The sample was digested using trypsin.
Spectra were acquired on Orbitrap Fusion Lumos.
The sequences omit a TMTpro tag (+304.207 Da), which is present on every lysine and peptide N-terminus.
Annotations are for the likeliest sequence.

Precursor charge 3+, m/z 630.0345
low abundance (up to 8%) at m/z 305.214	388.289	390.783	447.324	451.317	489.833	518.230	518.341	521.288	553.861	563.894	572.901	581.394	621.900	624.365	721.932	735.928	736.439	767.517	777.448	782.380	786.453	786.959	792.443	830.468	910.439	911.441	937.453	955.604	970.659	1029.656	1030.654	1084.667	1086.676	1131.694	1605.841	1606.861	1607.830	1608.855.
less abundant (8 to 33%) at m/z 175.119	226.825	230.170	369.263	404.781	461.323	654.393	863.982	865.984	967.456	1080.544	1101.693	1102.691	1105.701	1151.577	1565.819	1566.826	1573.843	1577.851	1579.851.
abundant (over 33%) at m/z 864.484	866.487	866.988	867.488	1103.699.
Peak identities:
175.119  y1 +R
782.380  y8
910.439  y10 +GA
967.456  y11 +G
1080.544  y12 +L
1151.577  y13 +A
369.263  b1^2 +K
404.781  b2^2 +A
461.323  b3^2 +L
489.833  b4^2 +G
518.341  b5^2 +G
553.861  b6^2 +A
654.393  b9^2 +SGG
735.928  b10^2 +Y
786.453  b11^2 +T
777.448  b11-H2O^2
624.365  precursor-NH3^3
305.214  whole tag
786.959  b11^2 13C
911.441  y10 13C
Assignment: KALGGASGGYTAAR
Match probability: 0.99
Modified residues: only the fixed ones
Chemical formula: C70[13C]14H140N20[15N]4O24
Precursor mass error: -0.4 ppm
Intensity explained: 19%
Measured neutral mass: 1887.082 Da
Specificity: one end was not made by the enzyme
Residues whose order the peaks leave open: S7-G9